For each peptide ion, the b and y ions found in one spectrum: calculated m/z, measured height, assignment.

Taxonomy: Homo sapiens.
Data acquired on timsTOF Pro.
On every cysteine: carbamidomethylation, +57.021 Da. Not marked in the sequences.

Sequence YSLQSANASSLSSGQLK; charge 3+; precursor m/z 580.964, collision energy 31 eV
```
[260.197,63] [y2]
[410.232,50] [y8²⁺]
[532.309,56] [y5]
[579.277,66] [b5]
[619.341,43] [y6]
[650.314,17] [b6]
[732.425,44] [y7]
[819.457,100] [y8]
[906.489,37] [y9]
[977.526,66] [y10]
```

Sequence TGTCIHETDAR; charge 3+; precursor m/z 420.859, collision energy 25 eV
```
[246.156,53] [y2]
[364.670,88] [y6²⁺]
[462.231,45] [y4]
[501.227,98] [y8²⁺]
[591.273,100] [y5]
[841.416,38] [y7]
[1001.447,38] [y8]
```

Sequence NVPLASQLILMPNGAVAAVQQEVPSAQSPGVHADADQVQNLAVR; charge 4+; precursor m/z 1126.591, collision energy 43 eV
```
[495.293,67] [b5]
[572.352,76] [y5]
[582.325,77] [b6]
[823.467,78] [b8]
[927.537,63] [y8]
[936.551,52] [b9]
[1032.017,58] [y20²⁺]
[1049.635,47] [b10]
[1080.543,100] [y21²⁺]
[1130.078,76] [y22²⁺]
[1180.676,56] [b11]
[1194.599,49] [y23²⁺]
[1228.628,56] [y11]
[1322.657,52] [y25²⁺]
```

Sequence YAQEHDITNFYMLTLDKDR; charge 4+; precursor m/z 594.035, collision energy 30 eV
```
[418.241,76] [y3]
[533.268,97] [y4]
[577.797,65] [y9²⁺]
[610.273,62] [b10²⁺]
[646.352,100] [y5]
[651.332,71] [y10²⁺]
[744.295,24] [b6]
[747.400,87] [y6]
[860.484,51] [y7]
[991.524,58] [y8]
[1072.469,32] [b9]
```

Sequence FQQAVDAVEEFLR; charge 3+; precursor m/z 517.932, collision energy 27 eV
```
[432.235,52] [y7²⁺]
[435.271,93] [y3]
[564.314,100] [y4]
[693.357,75] [y5]
[792.425,86] [y6]
```

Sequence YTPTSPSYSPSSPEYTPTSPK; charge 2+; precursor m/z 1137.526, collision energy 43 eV
```
[331.198,79] [y3]
[463.219,93] [b4]
[529.298,89] [y5]
[550.251,100] [b5]
[630.346,88] [y6]
[647.304,46] [b6]
[793.409,66] [y7]
[897.399,52] [b8]
[984.431,72] [b9]
[1019.504,95] [y9]
[1168.516,66] [b11]
[1255.548,9] [b12]
[1290.621,91] [y12]
[1377.653,34] [y13]
```

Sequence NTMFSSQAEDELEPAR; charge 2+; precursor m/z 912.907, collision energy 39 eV
```
[343.209,51] [y3]
[347.138,79] [b3]
[472.251,100] [y4]
[494.207,51] [b4]
[581.239,6] [b5]
[585.336,46] [y5]
[668.271,18] [b6]
[714.378,56] [y6]
[796.329,32] [b7]
[829.405,27] [y7]
[867.367,21] [b8]
[958.448,27] [y8]
[996.409,46] [b9]
[1029.485,25] [y9]
[1111.436,37] [b10]
[1157.543,27] [y10]
[1331.607,26] [y12]
[1478.676,29] [y13]
```